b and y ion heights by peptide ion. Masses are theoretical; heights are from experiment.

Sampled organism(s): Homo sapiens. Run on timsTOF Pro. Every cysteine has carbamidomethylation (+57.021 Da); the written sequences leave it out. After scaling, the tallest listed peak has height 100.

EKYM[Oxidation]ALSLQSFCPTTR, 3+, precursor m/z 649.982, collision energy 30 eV
377.214 38 y3
474.267 99 y4
555.274 31 y9^2
568.244 64 b4
634.298 95 y5
752.365 41 b6
781.366 68 y6
839.397 100 b7
868.398 78 y7
952.481 96 b8
996.457 18 y8
1080.539 32 b9
1167.571 46 b10

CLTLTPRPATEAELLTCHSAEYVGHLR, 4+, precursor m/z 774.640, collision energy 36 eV
274.122 53 b2
375.170 69 b3
421.731 71 b7^2
425.262 41 y3
482.283 83 y4
581.352 44 y5
584.797 85 y10^2
589.301 41 b5
664.812 49 y11^2
686.354 9 b6
715.336 81 y12^2
744.415 100 y6
873.458 10 y7
928.460 41 y16^2
944.495 38 y8
1031.527 28 y9
1112.048 28 b20^2

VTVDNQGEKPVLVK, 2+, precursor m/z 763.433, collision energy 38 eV
246.181 50 y2
359.265 63 y3
415.219 47 b4
458.334 19 y4
529.262 51 b5
555.386 100 y5
657.320 58 b6
683.481 71 y6
812.524 27 y7
843.384 26 b8
869.545 34 y8
997.604 19 y9
1111.647 44 y10
1167.600 9 b11
1226.674 22 y11
1280.684 34 b12
1379.753 34 b13

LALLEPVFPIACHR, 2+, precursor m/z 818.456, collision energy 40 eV
298.213 100 b3
312.178 16 y2
411.297 23 b4
472.209 15 y3
540.339 39 b5
543.246 22 y4
637.392 24 b6
656.330 23 y5
736.460 15 b7
753.382 49 y6
883.529 14 b8
900.451 29 y7
999.519 40 y8
1096.572 62 y9
1225.615 28 y10
1338.699 16 y11
1451.783 10 y12

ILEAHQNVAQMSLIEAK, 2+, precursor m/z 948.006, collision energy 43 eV
218.150 48 y2
227.175 33 b2
347.193 37 y3
356.218 6 b3
427.255 23 b4
460.277 55 y4
564.314 100 b5
573.361 26 y5
660.393 14 y6
692.373 68 b6
791.433 6 y7
806.416 27 b7
905.484 45 b8
919.492 22 y8
976.521 25 b9
990.529 14 y9
1089.597 23 y10
1104.580 6 b10
1203.640 17 y11
1322.652 7 b12
1331.699 25 y12
1435.736 14 b13
1677.863 23 b15

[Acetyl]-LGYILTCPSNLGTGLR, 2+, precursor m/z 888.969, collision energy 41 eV
213.123 44 b2
376.187 100 b3
446.272 14 y4
489.271 57 b4
503.294 51 y5
602.355 52 b5
616.378 43 y6
703.403 26 b6
730.421 13 y7
817.453 30 y8
863.433 24 b7
914.505 51 y9
1074.536 16 y10
1161.561 15 b10
1175.584 20 y11
1274.645 17 b11
1288.668 22 y12
1401.752 29 y13

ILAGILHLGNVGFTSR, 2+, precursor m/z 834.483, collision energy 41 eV
227.175 31 b2
298.213 54 b3
355.234 100 b4
363.199 36 y3
468.318 59 b5
510.267 18 y4
567.289 40 y5
581.402 49 b6
666.357 26 y6
718.461 59 b7
780.400 43 y7
831.545 22 b8
837.421 83 y8
888.567 27 b9
950.505 45 y9
1002.609 24 b10
1087.564 51 y10
1101.678 14 b11
1158.699 5 b12
1200.648 45 y11
1305.768 16 b13
1441.791 14 y14

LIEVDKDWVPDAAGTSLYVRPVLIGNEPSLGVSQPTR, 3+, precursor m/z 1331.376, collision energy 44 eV
356.218 100 b3
999.515 33 b8
1041.569 33 y10
1098.583 11 b9
1447.772 25 y28^2

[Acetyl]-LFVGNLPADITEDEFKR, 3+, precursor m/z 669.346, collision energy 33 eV
303.170 46 b2
303.214 5 y2
347.680 5 y5^2
402.239 12 b3
412.201 3 y6^2
450.282 15 y3
459.260 21 b4
462.725 8 y7^2
519.267 12 y8^2
573.303 25 b5
576.780 12 y9^2
579.325 41 y4
612.299 6 y10^2
660.825 100 y11^2
686.387 28 b6
694.352 14 y5
717.367 25 y12^2
774.389 5 y13^2
802.899 22 y14^2
823.394 21 y6
852.434 28 y15^2
854.477 4 b8
924.442 41 y7
925.968 10 y16^2
969.504 2 b9
1037.526 8 y8
1152.553 4 y9
1223.590 8 y10
1320.643 21 y11
1433.727 4 y12
1604.792 4 y14

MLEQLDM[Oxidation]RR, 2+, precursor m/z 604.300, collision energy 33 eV
245.132 32 b2
331.220 31 y2
374.174 68 b3
478.255 46 y3
502.233 100 b4
593.282 41 y4
615.317 48 b5
706.366 50 y5
730.344 26 b6
963.468 36 y7
1033.480 23 b8

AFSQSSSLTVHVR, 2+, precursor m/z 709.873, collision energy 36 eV
219.113 89 b2
274.187 100 y2
411.246 33 y3
434.203 12 b4
510.315 45 y4
611.362 76 y5
724.446 30 y6
811.478 34 y7
898.510 42 y8
985.543 12 y9
1008.500 49 b10
1113.601 45 y10
1200.633 55 y11